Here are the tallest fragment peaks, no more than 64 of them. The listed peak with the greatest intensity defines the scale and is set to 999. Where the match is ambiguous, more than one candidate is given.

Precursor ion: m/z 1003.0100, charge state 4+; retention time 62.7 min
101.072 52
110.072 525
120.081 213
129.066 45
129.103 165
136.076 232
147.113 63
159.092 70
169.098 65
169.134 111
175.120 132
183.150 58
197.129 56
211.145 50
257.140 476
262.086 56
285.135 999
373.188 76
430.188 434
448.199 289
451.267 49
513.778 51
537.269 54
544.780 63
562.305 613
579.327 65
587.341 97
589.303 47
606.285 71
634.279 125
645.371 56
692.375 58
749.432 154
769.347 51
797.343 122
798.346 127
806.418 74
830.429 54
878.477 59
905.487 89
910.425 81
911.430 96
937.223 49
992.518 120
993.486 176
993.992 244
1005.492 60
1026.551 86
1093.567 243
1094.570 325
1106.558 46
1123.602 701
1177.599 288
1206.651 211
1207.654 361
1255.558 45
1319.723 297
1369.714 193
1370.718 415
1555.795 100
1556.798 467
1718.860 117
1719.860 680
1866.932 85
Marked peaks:
101.072  immonium Q
110.072  immonium H
120.081  immonium F
136.076  immonium Y
159.092  immonium W
175.120  y(1)
448.199  int. HFY
451.267  y(3)
562.305  y(4)-NH3
579.327  y(4)
634.279  int. HFYW
749.432  y(6)
878.477  y(7)
992.518  y(8)
993.486  y(15)-NH3^2+
993.992  y(15)-NH3^2+ isotope
1093.567  y(9)
1094.570  y(9) isotope
1106.558  b(26)^3+
1206.651  y(10)
1369.714  y(11)
1555.795  y(12)
1718.860  y(13)
Interpretation: [Acetyl]-QSLKSRGYVKEQFAWRHFYWYLTNEGIQYLR
Estimated probability: 90%
Explained intensity: 37% | Source protein: Small ribosomal subunit protein eS10 (RPS10, P46783) | Protein's organism: Homo sapiens | Neutral mass: 4008.011 Da | Residues whose order the peaks leave open: Q1-F18, Y29-L30

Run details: The biological material was derived from Homo sapiens. The sample: strain: HEK293; material: cells; fraction: 07. Fragmentation type: HCD.